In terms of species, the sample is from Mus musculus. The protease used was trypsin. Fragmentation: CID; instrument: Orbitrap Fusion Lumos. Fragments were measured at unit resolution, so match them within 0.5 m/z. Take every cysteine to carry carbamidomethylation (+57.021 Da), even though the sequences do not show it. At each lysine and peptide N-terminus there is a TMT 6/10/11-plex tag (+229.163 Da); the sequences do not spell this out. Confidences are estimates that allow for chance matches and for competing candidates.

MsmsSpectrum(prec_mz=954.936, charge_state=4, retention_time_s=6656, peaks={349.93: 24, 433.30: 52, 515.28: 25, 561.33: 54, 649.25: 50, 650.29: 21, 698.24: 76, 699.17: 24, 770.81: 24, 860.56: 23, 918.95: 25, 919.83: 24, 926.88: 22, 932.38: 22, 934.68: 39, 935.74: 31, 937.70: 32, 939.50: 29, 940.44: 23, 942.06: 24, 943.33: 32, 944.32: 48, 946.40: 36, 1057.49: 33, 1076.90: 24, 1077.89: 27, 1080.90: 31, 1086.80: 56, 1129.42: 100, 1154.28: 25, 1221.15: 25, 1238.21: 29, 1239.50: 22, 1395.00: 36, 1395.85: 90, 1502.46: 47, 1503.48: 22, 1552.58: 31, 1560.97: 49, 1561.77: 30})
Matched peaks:
ion	m/z
y4++	349.93
y2	433.30
y7++	515.28
y3	561.33
b4	649.25
b4 M+1	650.29
y4	698.24
y4 M+1	699.17
y11++ or b12++	770.81
y20+++	860.56
y14++	937.70
y22+++	942.06
b22++	1395.00
ID: QAGYPFTEDMNGFQQEGFGWMDMTVHQGK with a sodium ion in place of a proton (+21.982 Da); the site is not settled
Conf.: 40%
Competing matches: anything else, 60%